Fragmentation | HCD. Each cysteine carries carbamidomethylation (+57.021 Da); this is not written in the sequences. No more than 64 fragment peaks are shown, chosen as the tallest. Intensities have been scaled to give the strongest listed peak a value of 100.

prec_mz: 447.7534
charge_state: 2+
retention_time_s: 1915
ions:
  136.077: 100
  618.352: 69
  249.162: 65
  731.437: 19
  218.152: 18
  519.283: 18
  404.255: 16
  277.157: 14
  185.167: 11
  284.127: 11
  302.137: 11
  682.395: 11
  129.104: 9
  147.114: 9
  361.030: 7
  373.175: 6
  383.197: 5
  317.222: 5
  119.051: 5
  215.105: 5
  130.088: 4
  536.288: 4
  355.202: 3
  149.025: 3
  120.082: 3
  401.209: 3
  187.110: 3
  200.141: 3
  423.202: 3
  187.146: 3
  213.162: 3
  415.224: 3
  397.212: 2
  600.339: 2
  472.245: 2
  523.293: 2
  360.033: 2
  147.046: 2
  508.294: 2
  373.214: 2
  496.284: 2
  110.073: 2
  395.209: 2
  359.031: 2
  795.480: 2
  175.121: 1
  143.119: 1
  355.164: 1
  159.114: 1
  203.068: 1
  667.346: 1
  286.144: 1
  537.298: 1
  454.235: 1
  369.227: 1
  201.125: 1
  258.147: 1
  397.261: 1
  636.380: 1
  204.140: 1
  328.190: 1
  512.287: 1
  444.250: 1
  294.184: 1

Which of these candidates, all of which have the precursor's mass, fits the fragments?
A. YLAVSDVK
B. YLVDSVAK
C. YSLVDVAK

Selected: B, YLVDSVAK.

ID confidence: high
Assigned peaks:
y1 147.114
y2 218.152
y3 317.222
y4 404.255
y5 519.283
y6 618.352
y7 731.437
b2 277.157
y1-H2O 129.104
y1-NH3 130.088
y2-H2O 200.141
y2-NH3 201.125
y6-H2O 600.339
a2 249.162
int(SV-CO) 159.114
int(LV-CO) 185.167
int(SV) 187.110
int(DS) 203.068
int(LV) 213.162
int(VD) 215.105
int(SVA) 258.147
int(VDS-H2O) 284.127
int(VDS) 302.137
int(LVD) 328.190
int(DSVA) 373.175
int(VDSV) 401.209
int(LVDS) 415.224
Imm-Y 136.077